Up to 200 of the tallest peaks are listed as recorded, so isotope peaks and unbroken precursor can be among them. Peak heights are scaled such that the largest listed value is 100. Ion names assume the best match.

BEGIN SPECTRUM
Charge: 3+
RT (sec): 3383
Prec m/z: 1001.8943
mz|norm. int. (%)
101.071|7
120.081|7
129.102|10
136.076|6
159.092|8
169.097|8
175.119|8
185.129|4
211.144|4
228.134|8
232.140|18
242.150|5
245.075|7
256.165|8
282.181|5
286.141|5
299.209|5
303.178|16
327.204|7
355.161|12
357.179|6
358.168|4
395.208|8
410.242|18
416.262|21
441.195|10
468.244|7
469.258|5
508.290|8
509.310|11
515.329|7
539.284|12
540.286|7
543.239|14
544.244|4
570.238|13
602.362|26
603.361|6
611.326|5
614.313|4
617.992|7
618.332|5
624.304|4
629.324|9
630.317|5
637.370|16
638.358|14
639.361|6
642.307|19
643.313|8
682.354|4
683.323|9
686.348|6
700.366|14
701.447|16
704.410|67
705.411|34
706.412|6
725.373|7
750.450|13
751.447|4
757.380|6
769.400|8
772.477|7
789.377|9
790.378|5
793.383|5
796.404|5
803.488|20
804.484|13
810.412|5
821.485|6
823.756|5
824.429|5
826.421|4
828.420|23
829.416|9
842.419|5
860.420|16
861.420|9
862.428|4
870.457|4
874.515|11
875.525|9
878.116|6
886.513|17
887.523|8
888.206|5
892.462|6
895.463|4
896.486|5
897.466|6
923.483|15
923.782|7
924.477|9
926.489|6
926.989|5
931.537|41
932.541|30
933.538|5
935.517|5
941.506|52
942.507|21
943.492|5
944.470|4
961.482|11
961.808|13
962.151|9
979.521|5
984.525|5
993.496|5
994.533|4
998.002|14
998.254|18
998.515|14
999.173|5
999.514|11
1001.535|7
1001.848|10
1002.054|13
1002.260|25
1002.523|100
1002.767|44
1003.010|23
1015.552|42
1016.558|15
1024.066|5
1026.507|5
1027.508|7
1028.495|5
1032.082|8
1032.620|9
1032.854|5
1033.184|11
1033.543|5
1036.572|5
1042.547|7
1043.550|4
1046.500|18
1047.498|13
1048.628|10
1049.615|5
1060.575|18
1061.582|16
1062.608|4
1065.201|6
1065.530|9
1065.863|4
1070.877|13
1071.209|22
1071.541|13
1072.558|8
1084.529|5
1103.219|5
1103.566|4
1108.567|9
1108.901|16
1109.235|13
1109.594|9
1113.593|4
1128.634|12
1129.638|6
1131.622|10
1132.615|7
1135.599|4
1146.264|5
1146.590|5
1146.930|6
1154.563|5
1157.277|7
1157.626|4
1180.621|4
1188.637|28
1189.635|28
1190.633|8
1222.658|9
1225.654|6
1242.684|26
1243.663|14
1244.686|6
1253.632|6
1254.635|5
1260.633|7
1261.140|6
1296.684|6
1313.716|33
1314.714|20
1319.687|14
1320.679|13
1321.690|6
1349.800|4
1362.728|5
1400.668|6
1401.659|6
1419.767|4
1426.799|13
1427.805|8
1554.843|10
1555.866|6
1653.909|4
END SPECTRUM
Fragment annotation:
y1 +R 175.119
y2 +G 232.140
y3 +A 303.178
y4 +L 416.262
y5 +V 515.329
y6 +S 602.362
y9 +NAV 886.513
y10 +E 1015.552
y11 +L 1128.634
y12 +N 1242.684
y13 +A 1313.716
y14 +I 1426.799
y20++ 1032.082
b3 +AAL 256.165
b4 +A 327.204
b7 +SSQ 629.324
b8 +A 700.366
b9 +Q 828.420
b10 +I 941.506
b12 +PA 1109.594
y12-NH3 1225.654
y13-NH3 1296.684
b8-H2O 682.354
b9-H2O 810.412
a4 299.209
internal LAG 242.150
internal IPA 282.181
internal AQIP 410.242
internal PAIQV 509.310
internal PAIQVQ 637.370
immonium Q 101.071
y6 13C 603.361
b9 13C 829.416
y9 13C 887.523
b10 13C 942.507
y10 13C 1016.558
y11 13C 1129.638
y13 13C 1314.714
y14 13C 1427.805
Putative peptide: AALASSQAQIPAIQVQIANLENAVSVLAGR, probability 99%
Molecular formula: C130H223N39O42
Precursor error: +3.3 ppm
Share of listed intensity explained: 26%
Bond coverage: 19 of 29
Protein: RND efflux system, outer membrane lipoprotein, NodT family (Amuc_2043, B2UP82)
Position in protein: 225-254
Apparently also in the isolation window: DLGADAVFAWPGAEIAVMGAEGAVPVLYGR/3 at m/z 1001.51, with b3 286.141, b4 357.179, y4 508.290, b6 543.239, b7 642.307, y6 704.410, b8 789.377, b9 860.420, y8 874.515, y9 931.537, b10 1046.500, y10 1060.575, y11 1131.622, y12 1188.637

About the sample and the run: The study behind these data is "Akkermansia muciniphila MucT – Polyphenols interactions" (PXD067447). The material is from Akkermansia muciniphila ATCC BAA-835. Conditions of this sample: strain: MucT (ATCC BAA-835); material: cells; medium: basal medium; treatment: vehicle control; time: 21 h. Proteolysis: trypsin. Measured on Orbitrap Exploris 480 (HCD).